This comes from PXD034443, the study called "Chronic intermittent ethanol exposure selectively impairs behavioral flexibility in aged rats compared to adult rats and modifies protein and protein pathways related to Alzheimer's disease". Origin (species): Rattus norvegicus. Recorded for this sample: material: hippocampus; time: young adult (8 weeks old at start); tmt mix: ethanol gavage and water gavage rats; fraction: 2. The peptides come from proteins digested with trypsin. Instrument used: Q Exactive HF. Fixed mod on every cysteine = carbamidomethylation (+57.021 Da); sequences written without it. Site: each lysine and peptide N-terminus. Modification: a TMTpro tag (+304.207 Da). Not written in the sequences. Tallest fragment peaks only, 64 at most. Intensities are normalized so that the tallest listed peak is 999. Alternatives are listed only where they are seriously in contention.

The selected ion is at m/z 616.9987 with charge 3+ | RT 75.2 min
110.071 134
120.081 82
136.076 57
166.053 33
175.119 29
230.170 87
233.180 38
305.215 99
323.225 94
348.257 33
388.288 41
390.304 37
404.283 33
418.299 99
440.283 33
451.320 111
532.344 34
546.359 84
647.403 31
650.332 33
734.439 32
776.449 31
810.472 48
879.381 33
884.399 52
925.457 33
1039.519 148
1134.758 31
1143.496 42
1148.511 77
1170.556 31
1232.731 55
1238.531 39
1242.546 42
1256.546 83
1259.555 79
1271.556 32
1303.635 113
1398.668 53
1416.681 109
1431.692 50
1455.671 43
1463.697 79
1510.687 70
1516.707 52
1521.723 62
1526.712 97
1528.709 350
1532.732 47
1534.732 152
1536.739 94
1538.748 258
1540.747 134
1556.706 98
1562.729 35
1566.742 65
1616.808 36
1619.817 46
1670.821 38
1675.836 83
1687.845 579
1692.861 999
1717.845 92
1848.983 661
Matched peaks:
305.22: whole tag
390.30: a1
418.30: b1
451.32: y1
546.36: b2
810.47: y4
1039.52: b6
1170.56: b7
1303.64: y8
1398.67: b9
1431.69: y9
1848.98: parent
Candidate sequences: {"IQPQMDMVEK and a sodium ion in place of a proton (+21.982 Da), position not fixed by the fragments": 0.40}
Precursor neutral mass: 1847.974 Da